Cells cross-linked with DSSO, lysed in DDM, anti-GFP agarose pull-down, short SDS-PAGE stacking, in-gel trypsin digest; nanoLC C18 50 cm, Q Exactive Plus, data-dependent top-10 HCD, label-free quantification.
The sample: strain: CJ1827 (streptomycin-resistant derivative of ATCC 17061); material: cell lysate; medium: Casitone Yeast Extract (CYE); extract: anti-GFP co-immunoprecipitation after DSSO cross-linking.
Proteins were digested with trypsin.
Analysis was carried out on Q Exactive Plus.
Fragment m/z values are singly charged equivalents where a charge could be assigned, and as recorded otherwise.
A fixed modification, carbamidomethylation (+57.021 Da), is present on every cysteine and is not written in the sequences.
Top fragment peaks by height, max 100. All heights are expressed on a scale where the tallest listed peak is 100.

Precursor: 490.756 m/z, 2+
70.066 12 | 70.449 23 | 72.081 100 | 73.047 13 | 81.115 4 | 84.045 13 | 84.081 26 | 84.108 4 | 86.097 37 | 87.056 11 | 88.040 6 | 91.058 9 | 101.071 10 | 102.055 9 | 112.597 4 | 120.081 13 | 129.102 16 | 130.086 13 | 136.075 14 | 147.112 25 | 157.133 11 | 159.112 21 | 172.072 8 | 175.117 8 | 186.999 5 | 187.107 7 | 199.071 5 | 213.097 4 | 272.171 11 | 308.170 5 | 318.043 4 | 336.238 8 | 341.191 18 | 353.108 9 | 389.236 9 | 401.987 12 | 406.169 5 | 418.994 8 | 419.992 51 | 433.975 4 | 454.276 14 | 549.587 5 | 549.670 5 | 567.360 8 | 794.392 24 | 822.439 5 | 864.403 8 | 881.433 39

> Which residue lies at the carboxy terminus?
Lysine, i.e. K.

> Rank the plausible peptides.
1. VSNYQIEK (strong)

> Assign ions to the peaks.
72.081 (V immonium) | 84.045 (E-18 immonium) | 84.081 (K-17 immonium) | 86.097 (L/I immonium) | 87.056 (N immonium) | 101.071 (Q immonium) | 102.055 (E immonium) | 129.102 (y1-18) | 130.086 (y1-17) | 136.075 (Y immonium) | 147.112 (y1) | 159.112 (a2) | 187.107 (b2) | 389.236 (y3) | 406.169 (int. NYQ) | 794.392 (y6) | 864.403 (y7-17) | 881.433 (y7)

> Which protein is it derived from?
Lipocalin-like domain-containing protein (SAMN05444388_10352, A0A1M5KFB1), residues 79 to 86.

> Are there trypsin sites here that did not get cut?
None.